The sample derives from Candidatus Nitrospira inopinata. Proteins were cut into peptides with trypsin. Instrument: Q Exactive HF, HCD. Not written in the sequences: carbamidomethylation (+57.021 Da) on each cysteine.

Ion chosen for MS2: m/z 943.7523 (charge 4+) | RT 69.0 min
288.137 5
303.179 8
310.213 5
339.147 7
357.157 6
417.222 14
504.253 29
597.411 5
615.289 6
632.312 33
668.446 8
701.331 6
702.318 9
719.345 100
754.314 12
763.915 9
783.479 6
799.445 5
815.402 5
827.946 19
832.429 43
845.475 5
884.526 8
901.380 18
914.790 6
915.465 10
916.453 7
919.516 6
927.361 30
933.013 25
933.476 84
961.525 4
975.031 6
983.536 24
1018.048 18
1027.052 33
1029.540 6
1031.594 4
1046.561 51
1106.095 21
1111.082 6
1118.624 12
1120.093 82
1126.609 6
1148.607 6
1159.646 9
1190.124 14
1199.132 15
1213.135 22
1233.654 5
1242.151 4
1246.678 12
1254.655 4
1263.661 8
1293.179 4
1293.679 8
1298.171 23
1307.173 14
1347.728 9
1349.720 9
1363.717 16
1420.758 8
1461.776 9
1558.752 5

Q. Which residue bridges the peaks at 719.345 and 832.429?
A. The peaks are 113.084 apart, matching leucine or isoleucine (L/I) with residue mass 113.084.

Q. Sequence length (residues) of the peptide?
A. Peptide length = 32 residues.

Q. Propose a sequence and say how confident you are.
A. {"STNRNLILNGTWRQPITSWWTSLLTLSQSNQR": "99%"}

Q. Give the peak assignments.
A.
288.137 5 internal TW
303.179 8 y2+
310.213 5 n/a
339.147 7 n/a
357.157 6 n/a
417.222 14 y3+
504.253 29 y4+
597.411 5 n/a
615.289 6 y5-NH3+
632.312 33 y5+
668.446 8 n/a
701.331 6 y6-H2O+
702.318 9 y6-NH3+
719.345 100 y6+
754.314 12 n/a
763.915 9 b13++
783.479 6 n/a
799.445 5 b7+
815.402 5 y7-NH3+
827.946 19 b14++
832.429 43 y7+
845.475 5 n/a
884.526 8 n/a
901.380 18 n/a
914.790 6 n/a
915.465 10 y8-H2O+
916.453 7 y8-NH3+
919.516 6 n/a
927.361 30 n/a
933.013 25 b16++
933.476 84 y8+
961.525 4 n/a
975.031 6 b17-NH3++
983.536 24 b17++
1018.048 18 b18-H2O++
1027.052 33 b18++
1029.540 6 y26+++
1031.594 4 n/a
1046.561 51 y9+
1106.095 21 n/a
1111.082 6 b19-H2O++
1118.624 12 n/a
1120.093 82 b19++
1126.609 6 n/a
1148.607 6 n/a
1159.646 9 y10+
1190.124 14 n/a
1199.132 15 n/a
1213.135 22 b20++
1233.654 5 n/a
1242.151 4 n/a
1246.678 12 y11+
1254.655 4 b21-H2O++
1263.661 8 b21++
1293.179 4 n/a
1293.679 8 n/a
1298.171 23 b22-H2O++
1307.173 14 b22++
1347.728 9 y12+
1349.720 9 n/a
1363.717 16 b23++
1420.758 8 n/a
1461.776 9 b25-H2O++
1558.752 5 n/a

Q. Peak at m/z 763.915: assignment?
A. m/z 763.915 corresponds to b13++, i.e. the first 13 residues (STNRNLILNGTWR), charge 2+.